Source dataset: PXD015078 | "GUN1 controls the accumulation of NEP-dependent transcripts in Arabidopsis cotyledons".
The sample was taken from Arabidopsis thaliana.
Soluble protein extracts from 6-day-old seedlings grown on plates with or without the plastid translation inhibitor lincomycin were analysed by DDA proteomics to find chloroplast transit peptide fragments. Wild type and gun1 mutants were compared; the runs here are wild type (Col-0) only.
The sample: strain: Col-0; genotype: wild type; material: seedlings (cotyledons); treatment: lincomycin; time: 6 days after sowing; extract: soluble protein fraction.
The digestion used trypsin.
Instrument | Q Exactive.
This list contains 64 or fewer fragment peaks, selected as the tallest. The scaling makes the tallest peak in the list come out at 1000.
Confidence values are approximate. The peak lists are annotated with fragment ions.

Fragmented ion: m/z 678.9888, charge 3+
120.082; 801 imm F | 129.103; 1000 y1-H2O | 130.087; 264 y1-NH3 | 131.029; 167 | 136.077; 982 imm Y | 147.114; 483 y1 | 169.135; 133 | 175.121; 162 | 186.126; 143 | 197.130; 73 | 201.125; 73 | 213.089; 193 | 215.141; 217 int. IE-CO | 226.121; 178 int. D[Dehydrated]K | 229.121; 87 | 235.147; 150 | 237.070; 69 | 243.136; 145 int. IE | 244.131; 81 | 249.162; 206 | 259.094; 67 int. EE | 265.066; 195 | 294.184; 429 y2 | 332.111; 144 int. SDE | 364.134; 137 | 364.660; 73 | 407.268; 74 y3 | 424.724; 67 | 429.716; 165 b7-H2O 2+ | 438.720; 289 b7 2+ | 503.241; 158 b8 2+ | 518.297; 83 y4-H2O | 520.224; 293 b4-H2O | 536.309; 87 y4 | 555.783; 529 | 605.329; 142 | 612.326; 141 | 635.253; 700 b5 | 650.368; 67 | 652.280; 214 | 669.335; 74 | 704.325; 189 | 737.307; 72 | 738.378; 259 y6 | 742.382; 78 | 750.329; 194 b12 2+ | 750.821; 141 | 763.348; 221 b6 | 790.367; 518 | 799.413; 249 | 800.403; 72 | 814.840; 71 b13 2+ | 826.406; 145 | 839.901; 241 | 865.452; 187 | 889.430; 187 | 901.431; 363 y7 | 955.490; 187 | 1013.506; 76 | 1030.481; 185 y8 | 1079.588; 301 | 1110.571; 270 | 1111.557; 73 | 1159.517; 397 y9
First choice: M[Oxidation]YVQD[Dehydrated]KIEEYSDEIFK
Est. probability: 80%
Observed mass: 2033.945 Da